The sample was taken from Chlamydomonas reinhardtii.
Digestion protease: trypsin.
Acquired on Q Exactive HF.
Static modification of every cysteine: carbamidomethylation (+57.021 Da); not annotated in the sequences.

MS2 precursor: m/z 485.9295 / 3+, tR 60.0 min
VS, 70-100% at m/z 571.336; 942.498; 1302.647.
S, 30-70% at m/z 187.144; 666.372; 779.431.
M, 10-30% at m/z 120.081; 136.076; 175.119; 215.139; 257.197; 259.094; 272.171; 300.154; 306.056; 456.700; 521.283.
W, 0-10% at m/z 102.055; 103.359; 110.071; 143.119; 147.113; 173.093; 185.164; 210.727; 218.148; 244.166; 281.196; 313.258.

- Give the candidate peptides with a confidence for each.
  TLAEVYAHWIPR - near certain

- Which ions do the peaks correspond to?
  * 571.336 = y4
* 942.498 = y7
* 779.431 = y6
* 187.144 = a2
* 521.283 = y8²⁺
* 175.119 = y1
* 272.171 = y2
* 300.154 = int. AEV
* 215.139 = b2
* 136.076 = immonium Y
* 110.071 = immonium H
* 102.055 = immonium E

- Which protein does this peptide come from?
  UDP-glucose 6-dehydrogenase (CHLRE_06g278185v5, A8J914), residues 191 to 202; the same sequence is also encoded elsewhere (other genes: 1).

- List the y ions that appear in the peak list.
  y1, y2, y4, y6, y7 and y8.

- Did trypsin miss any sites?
  No.